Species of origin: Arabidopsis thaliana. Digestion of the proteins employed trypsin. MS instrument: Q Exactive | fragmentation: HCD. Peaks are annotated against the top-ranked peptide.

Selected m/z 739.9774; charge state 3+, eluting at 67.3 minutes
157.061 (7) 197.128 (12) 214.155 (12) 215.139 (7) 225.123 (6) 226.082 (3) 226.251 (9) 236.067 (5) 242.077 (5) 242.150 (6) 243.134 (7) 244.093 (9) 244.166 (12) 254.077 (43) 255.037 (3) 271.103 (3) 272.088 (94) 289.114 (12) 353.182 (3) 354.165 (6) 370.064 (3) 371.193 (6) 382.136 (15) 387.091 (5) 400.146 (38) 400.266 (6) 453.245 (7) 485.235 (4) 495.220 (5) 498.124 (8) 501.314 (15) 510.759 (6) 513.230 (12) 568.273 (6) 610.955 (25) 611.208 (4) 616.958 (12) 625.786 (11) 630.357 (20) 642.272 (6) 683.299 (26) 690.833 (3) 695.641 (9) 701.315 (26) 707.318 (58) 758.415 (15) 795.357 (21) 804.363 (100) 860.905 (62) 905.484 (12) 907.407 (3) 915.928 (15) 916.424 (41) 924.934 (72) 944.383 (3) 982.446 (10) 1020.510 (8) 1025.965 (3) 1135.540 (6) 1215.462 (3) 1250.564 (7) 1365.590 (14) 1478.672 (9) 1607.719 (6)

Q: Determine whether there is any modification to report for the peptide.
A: Yes, the peptide carries phosphorylation on S1.

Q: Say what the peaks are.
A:
  244.166 y2 +PK
  400.266 y3 +R
  501.314 y4 +T
  630.357 y5 +E
  758.415 y6 +Q
  905.484 y7 +F
  453.245 y7 2+
  1020.510 y8 +D
  510.759 y8 2+
  1135.540 y9 +D
  568.273 y9 2+
  1250.564 y10 +D
  625.786 y10 2+
  1365.590 y11 +D
  683.299 y11 2+
  1478.672 y12 +L
  1607.719 y13 +E
  804.363 y13 2+
  860.905 y14 2+ +I
  924.934 y15 2+ +Q
  616.958 y15 3+
  982.446 y16 2+ +D
  1025.965 y17 2+ +S
  255.037 b2 +S[Phospho]S
  370.064 b3 +D
  498.124 b4 +Q
  611.208 b5 +I
  795.357 y13-H2O 2+
  915.928 y15-H2O 2+
  916.424 y15-NH3 2+
  157.061 b2-H3PO4
  272.088 b3-H3PO4
  400.146 b4-H3PO4
  513.230 b5-H3PO4
  642.272 b6-H3PO4
  1215.462 b11-H3PO4
  707.318 p-H3PO4 3+
  214.155 int QI-CO
  215.139 int IE-CO
  225.123 int IE-H2O
  242.150 int QI
  243.134 int IE
  244.093 int DQ
  353.182 int QIE-H2O
  371.193 int QIE

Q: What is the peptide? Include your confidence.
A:
#1 S[Phospho]SDQIELDDDDFQETRPK | fairly confident
#2 SS[Phospho]DQIELDDDDFQETRPK | doubtful